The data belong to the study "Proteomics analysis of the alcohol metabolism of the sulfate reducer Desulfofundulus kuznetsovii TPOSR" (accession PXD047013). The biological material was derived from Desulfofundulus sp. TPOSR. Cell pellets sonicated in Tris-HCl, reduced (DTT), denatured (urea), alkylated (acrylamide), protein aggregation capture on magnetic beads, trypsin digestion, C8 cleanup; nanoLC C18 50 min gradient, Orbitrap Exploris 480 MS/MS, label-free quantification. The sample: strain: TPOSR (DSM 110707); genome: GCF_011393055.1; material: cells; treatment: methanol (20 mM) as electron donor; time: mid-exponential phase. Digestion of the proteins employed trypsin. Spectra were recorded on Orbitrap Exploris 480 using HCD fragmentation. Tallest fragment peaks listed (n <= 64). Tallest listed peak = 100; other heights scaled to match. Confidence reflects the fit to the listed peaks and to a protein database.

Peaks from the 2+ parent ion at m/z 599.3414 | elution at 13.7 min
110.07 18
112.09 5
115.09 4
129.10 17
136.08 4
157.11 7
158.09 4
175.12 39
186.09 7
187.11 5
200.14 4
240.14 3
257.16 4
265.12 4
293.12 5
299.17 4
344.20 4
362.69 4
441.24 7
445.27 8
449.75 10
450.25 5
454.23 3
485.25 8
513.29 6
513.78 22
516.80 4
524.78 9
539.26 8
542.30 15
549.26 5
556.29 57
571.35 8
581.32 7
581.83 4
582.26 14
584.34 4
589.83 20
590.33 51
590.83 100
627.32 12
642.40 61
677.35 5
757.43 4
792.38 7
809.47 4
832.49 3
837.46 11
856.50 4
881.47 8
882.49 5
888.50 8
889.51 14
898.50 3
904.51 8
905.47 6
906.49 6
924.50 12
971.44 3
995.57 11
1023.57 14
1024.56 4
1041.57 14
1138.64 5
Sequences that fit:
1. RGQVDAPLSVR - 99%
Mods: none
Molecular formula: C50H88N18O16
Calculated monoisotopic mass: 1196.6626 Da
Intensity explained: 62%
Bonds covered: 9 of 10
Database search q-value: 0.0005
From protein: NADPH-dependent glutamate synthase beta chain (SAMN02745219_00284, A0A1M6B2G6)
Residues: 61-71
Measured neutral mass: 1196.668 Da
Order not shown by the fragments: G2-Q3
Matched peaks: {"imm R-NH3": 112.09, "y(1)-H2O": 157.11, "y(1)-NH3": 158.09, "y(1)": 175.12, "int(GQ)": 186.09, "int(SV)": 187.11, "y(2)-NH3": 257.16, "y(3)-NH3": 344.20, "b(7)^2": 362.69, "b(9)-NH3^2": 454.23, "b(5)-NH3": 539.26, "b(5)": 556.29, "y(5)": 571.35, "parent-H2O^2": 590.33, "parent-NH3^2": 590.83, "b(6)": 627.32, "y(6)": 642.40, "y(7)": 757.43, "a(8)": 809.47, "b(8)": 837.46, "y(8)": 856.50, "b(9)-H2O": 906.49, "b(9)": 924.50, "a(10)": 995.57, "b(10)": 1023.57, "y(10)-NH3": 1024.56, "y(10)": 1041.57}